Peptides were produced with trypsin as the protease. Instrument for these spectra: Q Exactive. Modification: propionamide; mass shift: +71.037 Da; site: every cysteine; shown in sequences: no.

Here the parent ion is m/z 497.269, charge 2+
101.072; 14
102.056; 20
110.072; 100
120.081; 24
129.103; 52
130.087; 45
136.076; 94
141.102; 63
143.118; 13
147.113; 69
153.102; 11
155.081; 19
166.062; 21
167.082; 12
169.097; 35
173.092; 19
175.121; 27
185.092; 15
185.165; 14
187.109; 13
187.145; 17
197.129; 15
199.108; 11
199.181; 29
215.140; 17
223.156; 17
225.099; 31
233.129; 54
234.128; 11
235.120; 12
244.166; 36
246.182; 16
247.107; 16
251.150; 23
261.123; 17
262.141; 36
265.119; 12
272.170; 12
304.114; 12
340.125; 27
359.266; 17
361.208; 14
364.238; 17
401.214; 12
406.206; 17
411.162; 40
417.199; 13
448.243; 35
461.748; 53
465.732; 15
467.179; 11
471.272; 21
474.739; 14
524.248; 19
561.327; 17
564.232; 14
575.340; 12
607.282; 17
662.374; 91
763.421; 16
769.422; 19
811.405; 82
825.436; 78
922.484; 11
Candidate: APYSTDLVK
Assignment confidence: near certain, 99%
Other contenders: n/a
Mods: none
Matched intensity: 39%
Bond coverage: 7 of 8
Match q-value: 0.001
Order taken from the database: T5-D6
What each peak is: 129.103 y1-H2O, 130.087 y1-NH3, 136.076 Imm-Y, 141.102 a2, 147.113 y1, 169.097 b2, 246.182 y2, 304.114 internal STD, 359.266 y3, 417.199 internal STDL, 461.748 y8++, 467.179 internal YSTD, 564.232 internal PYSTD, 575.340 y5, 662.374 y6, 825.436 y7, 922.484 y8